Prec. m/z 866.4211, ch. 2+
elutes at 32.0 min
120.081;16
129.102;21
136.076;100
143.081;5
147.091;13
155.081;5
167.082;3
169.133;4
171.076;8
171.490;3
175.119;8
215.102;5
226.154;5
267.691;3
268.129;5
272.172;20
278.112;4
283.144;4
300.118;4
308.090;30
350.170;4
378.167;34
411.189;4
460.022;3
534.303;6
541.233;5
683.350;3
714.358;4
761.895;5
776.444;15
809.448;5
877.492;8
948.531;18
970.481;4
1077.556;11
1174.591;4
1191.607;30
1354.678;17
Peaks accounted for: 175.12 -> y1 +R, 272.17 -> y2 +P, 534.30 -> y4 +YV, 776.44 -> y7 +GGK, 877.49 -> y8 +T, 948.53 -> y9 +A, 1077.56 -> y10 +E, 1191.61 -> y11 +N, 1354.68 -> y12 +Y, 215.10 -> b2 +N(deam)V, 378.17 -> b3 +Y, 541.23 -> b4 +Y, 1174.59 -> y11-NH3, 350.17 -> a3, 278.11 -> int YN, 136.08 -> Imm-Y
Assignment: N(deam)VYYNEATGGKYVPR
Posterior probability: 99%
Modified residues: deamidation on N1
Molecular formula: C78H114N20O25
Calculated mass: 1730.8264 Da
Matched intensity: 65%
Backbone bonds with an ion: 10 of 14
Residues whose order the peaks leave open: N1-V2, G9-K11, Y12-V13

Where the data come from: The sample derives from Homo sapiens. Conditions of this sample: strain: primary adipose-derived stem cells; medium: StemPro E8 serum- and albumin-free medium; time: 24 h preconditioning; method: nanoUPLC C18 reversed phase, Q Exactive Plus, positive mode, label-free. Peptide fragmentation: HCD.